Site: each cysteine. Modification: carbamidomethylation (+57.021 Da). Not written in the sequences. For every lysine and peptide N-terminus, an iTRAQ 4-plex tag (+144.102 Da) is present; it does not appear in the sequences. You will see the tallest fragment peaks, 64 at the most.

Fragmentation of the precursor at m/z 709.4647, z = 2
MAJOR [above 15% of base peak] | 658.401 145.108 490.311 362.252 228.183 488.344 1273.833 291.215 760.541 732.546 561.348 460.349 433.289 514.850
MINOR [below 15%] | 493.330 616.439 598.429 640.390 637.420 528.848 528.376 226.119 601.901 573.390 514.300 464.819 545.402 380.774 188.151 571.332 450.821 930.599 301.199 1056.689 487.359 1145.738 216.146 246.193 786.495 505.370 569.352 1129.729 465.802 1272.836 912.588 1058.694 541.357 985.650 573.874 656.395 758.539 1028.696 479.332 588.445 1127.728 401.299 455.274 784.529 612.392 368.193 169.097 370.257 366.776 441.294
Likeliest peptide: AKKPAGAAK
Confidence: probable
Modified residues: only the fixed ones | Chemical formula: C53[13C]12H116N16[15N]4O14 | Calculated monoisotopic mass: 1416.9264 Da | Mass error: -8.1 ppm | Bond coverage: 8 of 8 | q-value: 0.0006 | Taxon: Homo sapiens | Neutral mass: 1416.915 Da | Stretches of unproven order: none
Peak annotations: intact tag 145.108; internal-PA 169.097; a1 188.151; b1 216.146; internal-PAG 226.119; y1 291.215; y2 362.252; internal-PAGAA 368.193; internal-KP 370.257; y3 433.289; internal-KPA 441.294; a2 460.349; b5++ 464.819; y7++ 465.802; b2 488.344; y4 490.311; b6++ 493.330; b7++ 528.848; internal-KK 545.402; y5 561.348; y8++ 601.901; y6 658.401; a3 732.546; b3 760.541; y7 930.599; b6 985.650; a7 1028.696; b7 1056.689; b8 1127.728

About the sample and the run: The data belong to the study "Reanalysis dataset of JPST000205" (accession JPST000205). Organism: Homo sapiens. Experimental condition: strain: HCT116; material: cells; health: colorectal cancer; itraq mix: metastatic clone (116, 117) vs non-metastatic parent clone (114, 115). Cleavage enzyme: trypsin. The instrument in this experiment was LTQ Orbitrap Velos.